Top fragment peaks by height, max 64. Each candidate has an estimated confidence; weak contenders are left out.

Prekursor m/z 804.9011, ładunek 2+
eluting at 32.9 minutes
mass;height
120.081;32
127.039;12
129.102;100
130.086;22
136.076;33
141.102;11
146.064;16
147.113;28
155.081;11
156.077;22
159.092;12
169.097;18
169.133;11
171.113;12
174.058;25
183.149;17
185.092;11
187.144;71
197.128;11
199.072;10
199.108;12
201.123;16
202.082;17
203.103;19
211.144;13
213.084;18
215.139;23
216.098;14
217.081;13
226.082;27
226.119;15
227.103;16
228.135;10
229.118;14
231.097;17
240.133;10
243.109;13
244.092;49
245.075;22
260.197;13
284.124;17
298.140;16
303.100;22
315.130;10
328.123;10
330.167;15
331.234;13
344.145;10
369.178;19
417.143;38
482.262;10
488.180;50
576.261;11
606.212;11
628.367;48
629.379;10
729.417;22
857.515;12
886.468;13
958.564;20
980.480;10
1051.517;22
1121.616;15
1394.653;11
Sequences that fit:
#1 [Acetyl]-MENAYTKTPAEALK (prob. 0.99)
Modifications: acetylation on the N-terminus
Calculated monoisotopic mass: 1607.7865 Da
Error: +0.7 ppm
Share of listed intensity explained: 42%
Identified fragments: 129.102 (y1-H2O) | 130.086 (y1-NH3) | 136.076 (Imm-Y) | 146.064 (a1) | 147.113 (y1) | 174.058 (b1) | 260.197 (y2) | 298.140 (internal PAE) | 303.100 (b2) | 315.130 (internal ENA) | 331.234 (y3) | 369.178 (internal PAEA) | 417.143 (b3) | 482.262 (internal PAEAL) | 488.180 (b4) | 628.367 (y6) | 729.417 (y7) | 857.515 (y8) | 958.564 (y9) | 1121.616 (y10)

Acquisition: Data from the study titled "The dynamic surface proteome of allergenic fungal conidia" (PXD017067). Sample conditions: organism: Alternaria alternata; material: resting conidia. Cleaved with trypsin. Analysis was carried out on Q Exactive.